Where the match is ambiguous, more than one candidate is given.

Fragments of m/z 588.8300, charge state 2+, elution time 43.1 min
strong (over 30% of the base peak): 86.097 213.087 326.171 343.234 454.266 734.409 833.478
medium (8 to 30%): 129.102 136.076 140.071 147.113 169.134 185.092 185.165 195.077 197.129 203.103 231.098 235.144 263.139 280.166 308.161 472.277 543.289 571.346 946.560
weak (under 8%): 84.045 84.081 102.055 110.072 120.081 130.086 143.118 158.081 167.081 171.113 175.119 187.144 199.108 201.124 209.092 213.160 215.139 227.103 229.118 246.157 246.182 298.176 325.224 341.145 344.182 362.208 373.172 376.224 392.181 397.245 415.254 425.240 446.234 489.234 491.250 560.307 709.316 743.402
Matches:
  ETIVYVEPVK - 99%
Mods: none | Formula: C55H89N11O17 | Calculated monoisotopic mass: 1175.6438 Da | Error: +1.4 ppm | Residues whose order the peaks leave open: E1-T2
Fragment annotation: 84.045 (imm E-H2O) | 84.081 (imm K-NH3) | 86.097 (imm L/I) | 102.055 (a1+) | 129.102 (y1-H2O+) | 130.086 (y1-NH3+) | 136.076 (imm Y) | 147.113 (y1+) | 169.134 (PV-CO internal) | 185.165 (IV-CO internal) | 187.144 (TI-CO internal) | 197.129 (PV internal) | 199.108 (EP-CO internal) | 201.124 (VE-CO internal) | 203.103 (a2+) | 209.092 (EP-H2O internal) | 213.087 (b2-H2O+) | 213.160 (IV internal) | 215.139 (TI internal) | 227.103 (EP internal) | 229.118 (VE internal) | 231.098 (b2+) | 235.144 (VY-CO internal) | 246.182 (y2+) | 263.139 (VY internal) | 325.224 (y3-H2O+) | 326.171 (b3-H2O+) | 343.234 (y3+) | 344.182 (b3+) | 362.208 (VYV internal) | 376.224 (IVY internal) | 392.181 (YVE internal) | 425.240 (b4-H2O+) | 454.266 (y4-H2O+) | 472.277 (y4+) | 489.234 (YVEP internal) | 491.250 (VYVE internal) | 571.346 (y5+) | 734.409 (y6+) | 833.478 (y7+) | 946.560 (y8+)

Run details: The sample: organism: Treponema phagedenis; material: cell pellet. Cleaved with trypsin. The instrument in this experiment was Q Exactive.